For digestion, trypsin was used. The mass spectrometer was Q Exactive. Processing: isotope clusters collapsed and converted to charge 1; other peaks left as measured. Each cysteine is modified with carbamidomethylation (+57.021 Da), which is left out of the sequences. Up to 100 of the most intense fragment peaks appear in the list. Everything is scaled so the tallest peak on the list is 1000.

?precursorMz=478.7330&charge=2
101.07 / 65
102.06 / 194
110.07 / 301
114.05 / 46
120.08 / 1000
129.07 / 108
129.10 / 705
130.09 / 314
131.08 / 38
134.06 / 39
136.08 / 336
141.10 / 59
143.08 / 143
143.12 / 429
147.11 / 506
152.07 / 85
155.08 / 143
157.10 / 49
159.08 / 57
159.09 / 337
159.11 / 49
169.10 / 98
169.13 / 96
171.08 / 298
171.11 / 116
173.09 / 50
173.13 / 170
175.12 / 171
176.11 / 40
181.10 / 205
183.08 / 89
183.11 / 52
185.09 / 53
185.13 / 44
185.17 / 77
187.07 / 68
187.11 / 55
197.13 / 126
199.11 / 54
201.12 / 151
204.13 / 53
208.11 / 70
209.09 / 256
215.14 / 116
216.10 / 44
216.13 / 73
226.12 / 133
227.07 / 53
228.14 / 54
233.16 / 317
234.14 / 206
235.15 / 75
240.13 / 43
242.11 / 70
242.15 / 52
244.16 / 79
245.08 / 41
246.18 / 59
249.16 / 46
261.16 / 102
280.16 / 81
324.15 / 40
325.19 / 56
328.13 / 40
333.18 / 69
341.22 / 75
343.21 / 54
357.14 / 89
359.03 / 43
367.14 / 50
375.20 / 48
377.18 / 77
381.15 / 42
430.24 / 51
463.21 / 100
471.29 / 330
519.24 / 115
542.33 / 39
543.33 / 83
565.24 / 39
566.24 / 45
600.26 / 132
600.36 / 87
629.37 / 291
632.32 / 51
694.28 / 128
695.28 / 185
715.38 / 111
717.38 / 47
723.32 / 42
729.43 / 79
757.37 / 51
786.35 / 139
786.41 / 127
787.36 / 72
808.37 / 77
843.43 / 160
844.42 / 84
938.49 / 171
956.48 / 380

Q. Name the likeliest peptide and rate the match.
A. GIWHNDSK - 0.95

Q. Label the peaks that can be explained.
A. y1 147.11; y2 234.14; y4 463.21; y6 786.35; b2 171.11; b6 723.32; y1-H2O 129.10; y1-NH3 130.09; y2-H2O 216.13; a2 143.12; internal HND 367.14; immonium H 110.07; immonium W 159.09; y2 iso1 235.15

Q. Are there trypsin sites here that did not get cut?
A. Missed cleavages: none.

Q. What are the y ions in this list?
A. y1, y2, y4 and y6.

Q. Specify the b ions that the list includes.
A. b2 and b6.

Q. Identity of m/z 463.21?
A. m/z 463.21 is due to y4, that is, the last 4 residues (NDSK), charge 1+.